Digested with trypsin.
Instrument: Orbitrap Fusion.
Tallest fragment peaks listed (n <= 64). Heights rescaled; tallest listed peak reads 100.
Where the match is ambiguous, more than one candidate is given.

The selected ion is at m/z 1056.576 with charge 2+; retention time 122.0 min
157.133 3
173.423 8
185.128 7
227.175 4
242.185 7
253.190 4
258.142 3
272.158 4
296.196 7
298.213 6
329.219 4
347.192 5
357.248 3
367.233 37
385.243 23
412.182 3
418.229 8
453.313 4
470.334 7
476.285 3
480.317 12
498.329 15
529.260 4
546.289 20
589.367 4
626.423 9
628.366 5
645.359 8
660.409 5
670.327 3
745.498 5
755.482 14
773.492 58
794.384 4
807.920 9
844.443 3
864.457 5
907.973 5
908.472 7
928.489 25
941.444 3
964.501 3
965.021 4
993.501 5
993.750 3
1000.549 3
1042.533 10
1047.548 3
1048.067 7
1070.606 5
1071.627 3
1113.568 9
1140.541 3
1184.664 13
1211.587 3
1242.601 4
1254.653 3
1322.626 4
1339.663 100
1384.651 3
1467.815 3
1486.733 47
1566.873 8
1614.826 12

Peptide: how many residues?
Its length is 19 residues.

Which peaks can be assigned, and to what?
a2: 157.13
b2: 185.13
int(LK): 242.19
y2-H2O: 258.14
int(ALS): 272.16
b3: 298.21
int(SLK): 329.22
y3: 347.19
a4: 357.25
b4-H2O: 367.23
b4: 385.24
int(PEAN): 412.18
y4: 418.23
a5: 470.33
int(SLKF): 476.29
b5-H2O: 480.32
b5: 498.33
y5-NH3: 529.26
y5: 546.29
b6: 626.42
y6: 645.36
y12^2+: 670.33
a7: 745.50
b7-H2O: 755.48
b7: 773.49
y14^2+: 807.92
y15^2+: 864.46
y16^2+: 907.97
y16^2+ isotope: 908.47
y8: 928.49
y9: 1042.53
p-NH3^2+: 1048.07
y10: 1113.57
b11: 1184.66
y11: 1242.60
y12-NH3: 1322.63
y12: 1339.66
b13: 1467.82
y13: 1486.73
b14: 1566.87
y14: 1614.83

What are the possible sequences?
IALSLKFPEANPWVQAAEK, probability 0.99

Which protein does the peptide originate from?
4-hydroxy-3-methylbut-2-enyl diphosphate reductase (ispH, A0A3E2VFB0, Enterocloster citroniae), residues 546 to 564; the same sequence is also encoded elsewhere (other genes: 1).

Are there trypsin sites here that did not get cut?
1, C-terminal to K6.

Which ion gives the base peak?
You are looking at y12 at m/z 1339.663, which corresponds to the last 12 residues (PEANPWVQAAEK), charge 1+.